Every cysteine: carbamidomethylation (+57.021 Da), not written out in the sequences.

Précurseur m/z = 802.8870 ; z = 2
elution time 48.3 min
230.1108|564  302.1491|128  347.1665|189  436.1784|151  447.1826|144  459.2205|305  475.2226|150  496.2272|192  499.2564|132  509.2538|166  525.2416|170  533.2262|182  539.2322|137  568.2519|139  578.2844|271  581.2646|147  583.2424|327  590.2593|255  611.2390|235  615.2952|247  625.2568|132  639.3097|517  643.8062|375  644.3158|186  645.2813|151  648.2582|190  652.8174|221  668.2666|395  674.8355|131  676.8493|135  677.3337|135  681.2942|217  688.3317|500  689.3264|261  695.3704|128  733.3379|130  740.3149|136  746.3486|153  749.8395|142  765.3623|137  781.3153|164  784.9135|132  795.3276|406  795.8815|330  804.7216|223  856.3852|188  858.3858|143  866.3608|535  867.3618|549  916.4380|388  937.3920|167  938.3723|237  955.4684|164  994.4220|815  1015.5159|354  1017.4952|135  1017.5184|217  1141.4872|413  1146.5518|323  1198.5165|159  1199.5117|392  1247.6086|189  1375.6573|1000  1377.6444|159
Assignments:
y2	230.1108
y5	459.2205
b8-H2O^2+	499.2564
y6	590.2593
b10-H2O^2+	615.2952
b11-H2O^2+	643.8062
b11^2+	652.8174
b12^2+	688.3317
y7	689.3264
b7	916.4380
b8	1015.5159
b9	1146.5518
b10	1247.6086
b12	1375.6573
Best match: NFRPQCLVMTGAPN, probability 85%
PTMs: only the fixed ones
Molecular formula: C68H109N21O20S2
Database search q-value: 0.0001
Protein: Solute carrier family 12 member 2 (SLC12A2, P55011)
Position in protein: 786-799
Protein's organism: Homo sapiens
Measured neutral mass: 1603.759 Da
Termini: one end was not made by the enzyme
Stretches of unproven order: N1-L7, P13-N14

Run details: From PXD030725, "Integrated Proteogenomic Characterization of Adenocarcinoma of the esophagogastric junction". The sample is from Homo sapiens. Experimental condition: material: esophagogastric junction tissue. Proteolytic enzyme: trypsin. Data were collected on autoflex.